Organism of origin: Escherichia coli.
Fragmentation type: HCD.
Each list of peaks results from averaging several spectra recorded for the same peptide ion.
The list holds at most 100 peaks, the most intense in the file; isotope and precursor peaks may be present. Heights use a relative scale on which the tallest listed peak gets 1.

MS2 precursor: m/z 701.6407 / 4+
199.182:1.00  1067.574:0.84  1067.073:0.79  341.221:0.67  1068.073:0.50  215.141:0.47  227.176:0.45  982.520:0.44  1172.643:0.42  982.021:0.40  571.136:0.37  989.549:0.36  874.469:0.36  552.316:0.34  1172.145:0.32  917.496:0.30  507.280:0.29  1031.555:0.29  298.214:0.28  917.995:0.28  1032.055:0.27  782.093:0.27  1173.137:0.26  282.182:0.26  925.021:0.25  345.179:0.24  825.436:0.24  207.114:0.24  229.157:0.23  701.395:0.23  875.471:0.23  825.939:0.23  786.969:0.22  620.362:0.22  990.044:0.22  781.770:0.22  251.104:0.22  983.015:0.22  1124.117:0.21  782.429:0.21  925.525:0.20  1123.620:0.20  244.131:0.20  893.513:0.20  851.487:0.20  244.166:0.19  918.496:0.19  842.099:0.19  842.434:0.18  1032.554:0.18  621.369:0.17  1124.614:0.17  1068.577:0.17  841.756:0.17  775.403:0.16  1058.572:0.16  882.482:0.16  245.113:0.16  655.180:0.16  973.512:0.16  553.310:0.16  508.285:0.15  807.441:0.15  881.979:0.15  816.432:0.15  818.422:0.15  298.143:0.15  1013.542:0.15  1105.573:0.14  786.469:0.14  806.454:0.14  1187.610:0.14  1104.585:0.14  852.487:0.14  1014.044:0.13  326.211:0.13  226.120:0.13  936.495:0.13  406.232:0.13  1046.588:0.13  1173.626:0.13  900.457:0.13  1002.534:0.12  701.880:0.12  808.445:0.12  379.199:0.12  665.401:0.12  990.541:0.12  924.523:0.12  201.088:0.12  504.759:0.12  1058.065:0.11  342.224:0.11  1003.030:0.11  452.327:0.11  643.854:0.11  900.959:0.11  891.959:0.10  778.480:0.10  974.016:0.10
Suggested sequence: LIAYPIAVEALSLIYNKDLLPNPPK and a potassium ion in place of a proton (+37.956 Da), position not fixed by the fragments - 0.99
Protein's organism: Escherichia coli
Peak assignments: 244.166 = y2 | 341.221 = y3 | 552.316 = y5 | 665.401 = y6 | 778.480 = y7 | 825.436 = y14++ | 881.979 = y15++ | 917.496 = y16++ | 982.021 = y17++ | 1031.555 = y18++ | 1067.073 = y19++ | 1123.620 = y20++ | 1172.145 = y21++ | 781.770 = y21+++ | 227.176 = b2 | 298.214 = b3 | 1013.542 = b18++ | 816.432 = y14-H2O++ | 973.512 = y17-NH3++ | 1058.065 = y19-H2O++ | 1058.572 = y19-NH3++ | 199.182 = a2 | 201.088 = internal EA | 282.182 = internal PIA | 342.224 = y3 13C | 553.310 = y5 13C | 782.093 = y21+++ 13C | 782.429 = y21+++ 13C2 | 825.939 = y14++ 13C | 882.482 = y15++ 13C | 917.995 = y16++ 13C | 918.496 = y16++ 13C2 | 974.016 = y17-NH3++ 13C | 982.520 = y17++ 13C | 983.015 = y17++ 13C2 | 1014.044 = b18++ 13C | 1032.055 = y18++ 13C | 1032.554 = y18++ 13C2 | 1067.574 = y19++ 13C | 1068.073 = y19++ 13C2 | 1068.577 = y19++ 13C3 | 1124.117 = y20++ 13C | 1124.614 = y20++ 13C2 | 1172.643 = y21++ 13C | 1173.137 = y21++ 13C2 | 1173.626 = y21++ 13C3